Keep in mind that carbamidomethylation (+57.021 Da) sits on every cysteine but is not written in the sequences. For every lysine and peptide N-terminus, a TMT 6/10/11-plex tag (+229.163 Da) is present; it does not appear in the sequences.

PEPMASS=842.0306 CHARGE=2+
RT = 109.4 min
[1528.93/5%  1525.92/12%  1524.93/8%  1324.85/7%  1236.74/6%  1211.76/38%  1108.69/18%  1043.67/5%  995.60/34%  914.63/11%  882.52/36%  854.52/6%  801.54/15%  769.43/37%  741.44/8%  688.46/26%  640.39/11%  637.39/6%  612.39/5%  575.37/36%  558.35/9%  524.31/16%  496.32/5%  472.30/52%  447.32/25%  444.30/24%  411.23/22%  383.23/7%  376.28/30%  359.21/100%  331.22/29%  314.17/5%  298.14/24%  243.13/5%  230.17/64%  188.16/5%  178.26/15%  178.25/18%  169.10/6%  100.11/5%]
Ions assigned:
- 169.10: int(PA)
- 230.17: intact tag
- 243.13: int(EL)
- 298.14: int(PAE)
- 314.17: int(AEL)
- 331.22: a1
- 359.21: b1
- 376.28: y1
- 411.23: int(LPAE)
- 444.30: a2
- 447.32: y2
- 472.30: b2
- 524.31: int(PAELL)
- 558.35: y3-NH3
- 575.37: y3
- 612.39: a4
- 637.39: int(PAELLI)
- 640.39: b4
- 688.46: y4
- 741.44: a5
- 769.43: b5
- 801.54: y5
- 854.52: a6
- 882.52: b6
- 914.63: y6
- 995.60: b7
- 1043.67: y7
- 1108.69: b8
- 1211.76: y9
- 1236.74: b9
- 1324.85: y10
Peptide call: ELPAELLIQAK
Estimated probability: 0.99
Next best: none found
Modified residues: only the fixed ones
Calculated mass: 1682.0384 Da
Mass error: +4.9 ppm
Explained intensity: 90%
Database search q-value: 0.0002
Protein match: Carbamoyl-phosphate synthase, large subunit (Dhaf_0352, B8G1P6)
Position in protein: 479-489
Protein's organism: Desulfitobacterium hafniense
Observed mass: 1682.047 Da
Residues whose order the peaks leave open: P3-A4

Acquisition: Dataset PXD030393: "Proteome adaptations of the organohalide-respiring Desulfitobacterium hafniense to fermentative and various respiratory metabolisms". Biological source: Desulfitobacterium hafniense DCB-2. Conditions of this sample: strain: DCB-2; material: cells; extract: OFF-Gel peptide fraction; fraction: 02. Proteins were proteolysed with trypsin. The measurements used Orbitrap Fusion Lumos as the mass spectrometer and HCD for fragmentation.